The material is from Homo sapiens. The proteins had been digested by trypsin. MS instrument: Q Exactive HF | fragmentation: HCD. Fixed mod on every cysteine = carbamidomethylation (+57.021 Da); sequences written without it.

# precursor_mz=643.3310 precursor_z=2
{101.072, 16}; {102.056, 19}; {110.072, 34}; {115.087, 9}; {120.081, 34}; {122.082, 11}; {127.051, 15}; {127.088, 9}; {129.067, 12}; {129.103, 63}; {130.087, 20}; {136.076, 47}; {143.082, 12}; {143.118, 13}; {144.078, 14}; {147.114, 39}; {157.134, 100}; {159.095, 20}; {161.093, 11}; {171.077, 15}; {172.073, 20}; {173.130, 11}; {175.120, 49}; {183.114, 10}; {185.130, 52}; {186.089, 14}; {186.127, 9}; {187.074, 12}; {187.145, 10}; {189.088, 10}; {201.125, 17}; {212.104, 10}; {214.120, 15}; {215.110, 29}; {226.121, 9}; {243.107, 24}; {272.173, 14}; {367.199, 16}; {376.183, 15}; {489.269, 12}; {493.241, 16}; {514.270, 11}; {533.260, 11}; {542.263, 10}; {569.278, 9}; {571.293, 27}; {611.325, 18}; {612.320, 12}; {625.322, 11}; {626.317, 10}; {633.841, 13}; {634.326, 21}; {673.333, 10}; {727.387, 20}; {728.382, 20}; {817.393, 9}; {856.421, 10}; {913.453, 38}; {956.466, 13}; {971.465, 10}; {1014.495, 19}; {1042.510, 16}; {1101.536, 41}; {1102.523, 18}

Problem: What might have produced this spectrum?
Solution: {"ALSTGEK[+27.9949]GFGYK": "probable, 90%"}

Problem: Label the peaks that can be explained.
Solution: [(147.114, "y1"), (367.199, "y3"), (514.270, "y4"), (571.293, "y5"), (727.387, "y6"), (856.421, "y7"), (913.453, "y8"), (1014.495, "y9"), (1101.536, "y10"), (185.130, "b2"), (129.103, "y1-H2O"), (130.087, "y1-NH3"), (542.263, "y10-H2O 2+"), (157.134, "a2"), (634.326, "p-H2O 2+"), (161.093, "internal-ST-CO"), (171.077, "internal-ST-H2O"), (173.130, "internal-LS-CO"), (183.114, "internal-LS-H2O"), (186.127, "internal-K[+27.9949]G-CO"), (187.074, "internal-GE"), (189.088, "internal-ST"), (201.125, "internal-LS"), (214.120, "internal-K[+27.9949]G"), (102.056, "imm E"), (120.081, "imm F"), (136.076, "imm Y")]

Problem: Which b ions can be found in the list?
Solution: b2.